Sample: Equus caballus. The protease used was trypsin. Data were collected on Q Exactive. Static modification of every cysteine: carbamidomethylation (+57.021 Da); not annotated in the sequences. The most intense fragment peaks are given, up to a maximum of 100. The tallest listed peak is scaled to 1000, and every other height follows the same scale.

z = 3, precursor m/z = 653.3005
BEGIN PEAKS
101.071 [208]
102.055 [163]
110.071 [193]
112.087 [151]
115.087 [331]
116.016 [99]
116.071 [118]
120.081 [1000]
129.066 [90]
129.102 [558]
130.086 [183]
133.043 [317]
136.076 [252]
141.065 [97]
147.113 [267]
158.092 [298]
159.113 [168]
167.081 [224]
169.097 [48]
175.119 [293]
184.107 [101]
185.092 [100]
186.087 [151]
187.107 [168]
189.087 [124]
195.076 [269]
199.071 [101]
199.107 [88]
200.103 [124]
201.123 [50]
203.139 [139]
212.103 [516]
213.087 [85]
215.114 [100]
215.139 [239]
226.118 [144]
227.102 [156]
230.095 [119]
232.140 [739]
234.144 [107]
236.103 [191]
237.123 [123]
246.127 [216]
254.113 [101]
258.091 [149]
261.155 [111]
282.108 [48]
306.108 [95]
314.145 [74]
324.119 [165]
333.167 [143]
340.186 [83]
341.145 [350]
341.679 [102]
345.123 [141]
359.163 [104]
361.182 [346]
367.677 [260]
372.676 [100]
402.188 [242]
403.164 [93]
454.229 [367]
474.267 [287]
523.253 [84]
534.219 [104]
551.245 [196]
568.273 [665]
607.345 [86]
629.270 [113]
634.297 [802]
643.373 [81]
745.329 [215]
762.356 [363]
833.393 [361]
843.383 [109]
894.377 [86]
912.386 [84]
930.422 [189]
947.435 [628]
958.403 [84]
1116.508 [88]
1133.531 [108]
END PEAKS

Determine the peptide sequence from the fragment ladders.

Precursor neutral mass is 1956.880 Da (m/z 653.3005, charge state 3+).

y ions: C-terminus first, starting mass water plus a proton (19.018):
y1 175.119: +156.101 = R
y2 232.140: +57.021 = G
y3 361.182: +129.042 = E
y4 474.267: +113.085 = L/I
y5 634.297: +160.030 = C(+57.02)
y6 762.356: +128.059 = Q
y7 833.393: +71.037 = A
y8 947.435: +114.042 = N
y ion 1133.531: +186.096 = a gap (could be W, or S + V, in either order)
Gap between the last y ion and the whole peptide (MH+): 824.36 = an unassigned stretch

b series from the N-terminal end, starting value H+ (1.007):
b2 212.103: +211.096 = a gap (could be N + P, in either order)
b3 341.145: +129.042 = E
b4 454.229: +113.084 = L/I
b5 568.273: +114.044 = N
b ion 912.386: +344.113 = an unassigned stretch

b 568.273 plus y 1133.531 differs from the neutral mass plus two protons by 257.09 = a gap (could be C(+57.02) + P, or E + Q, in either order)
b 912.386 plus y 1133.531 differs from the neutral mass plus two protons by 87.02 = S
b 912.386 plus y 947.435 differs from the neutral mass plus two protons by 99.07 = V

These singly charged ions give only part of the sequence: {211.096}ELN{257.09}SVNAQCLEGR. I and L are not distinguished.

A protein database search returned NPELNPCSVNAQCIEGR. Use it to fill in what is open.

The gap of 211.096 is NP, calculated 211.096.
The gap of 257.09 is PC[Carbamidomethyl], calculated 257.083.
Total: 1956.878 Da calculated, 1956.880 Da from the precursor.

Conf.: 0.98
Assignments:
- 634.297: y5+
- 232.140: y2+
- 568.273: b5+
- 947.435: y8+
- 212.103: b2+
- 454.229: b4+
- 762.356: y6+
- 833.393: y7+
- 341.145: b3+
- 361.182: y3+
- 133.043: imm(C(cam))
- 158.092: y1-NH3+
- 175.119: y1+
- 474.267: y4+
- 195.076: b2-NH3+
- 745.329: y6-NH3+
- 101.071: imm(Q)
- 551.245: b5-NH3+
- 159.113: internal-SV-CO
- 187.107: internal-SV
- 324.119: b3-NH3+
- 102.055: imm(E)
- 227.102: internal-PE
- 112.087: imm(R-NH3)
- 186.087: internal-NA
- 258.091: internal-PC
- 345.123: internal-PCS
- 200.103: internal-AQ
- 230.095: internal-PC-CO
- 629.270: internal-PCSVNA
- 1133.531: y10+
- 184.107: a2+
- 215.114: y2-NH3+
- 372.676: y6-H2O++
- 403.164: internal-CIE
- 1116.508: y10-NH3+
- 199.107: internal-PE-CO
- 894.377: b8-H2O+
- 912.386: b8+
- 340.186: internal-PEL
- 314.145: internal-NAQ
- 169.097: internal-SV-H2O